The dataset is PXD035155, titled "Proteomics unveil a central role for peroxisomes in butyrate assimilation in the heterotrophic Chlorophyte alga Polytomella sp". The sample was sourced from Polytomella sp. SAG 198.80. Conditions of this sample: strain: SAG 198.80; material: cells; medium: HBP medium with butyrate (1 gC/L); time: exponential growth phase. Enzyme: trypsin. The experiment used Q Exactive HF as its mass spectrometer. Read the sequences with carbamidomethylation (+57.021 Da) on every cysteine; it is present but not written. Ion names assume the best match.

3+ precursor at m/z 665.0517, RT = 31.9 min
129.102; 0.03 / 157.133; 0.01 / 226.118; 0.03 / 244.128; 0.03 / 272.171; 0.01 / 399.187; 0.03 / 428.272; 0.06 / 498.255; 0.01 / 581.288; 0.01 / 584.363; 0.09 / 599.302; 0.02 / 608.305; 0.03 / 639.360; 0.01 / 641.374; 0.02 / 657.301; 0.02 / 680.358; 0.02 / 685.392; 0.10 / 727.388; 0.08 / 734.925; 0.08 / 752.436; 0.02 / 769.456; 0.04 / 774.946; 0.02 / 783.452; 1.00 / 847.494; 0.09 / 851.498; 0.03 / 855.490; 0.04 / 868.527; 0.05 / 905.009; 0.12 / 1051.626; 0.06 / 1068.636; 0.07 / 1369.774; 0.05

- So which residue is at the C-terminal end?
  That is arginine (R).

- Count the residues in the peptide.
  Its length is 18 residues.

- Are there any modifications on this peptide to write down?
  No, none.

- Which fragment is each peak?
  y2 +PR: 272.17
y3 +R: 428.27
y6 +ILD: 769.46
y7 +V: 868.53
y9 +TV: 1068.64
y10 2+ +V: 584.36
y12 +SD: 1369.77
y12 2+: 685.39
y13 2+ +V: 734.93
y15 2+ +KP: 847.49
y16 2+ +D: 905.01
y17 3+ +L: 641.37
b15 2+: 783.45
y5-NH3: 639.36
y6-NH3: 752.44
y7-NH3: 851.50
y9-NH3: 1051.63
y14-NH3 2+: 774.95
a2: 157.13
int. DK: 244.13
int. PVSD: 399.19
int. PVSDV: 498.26
int. PVSDVT: 599.30

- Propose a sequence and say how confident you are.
  ALDKPVSDVTVVILDRPR
Probability: 99%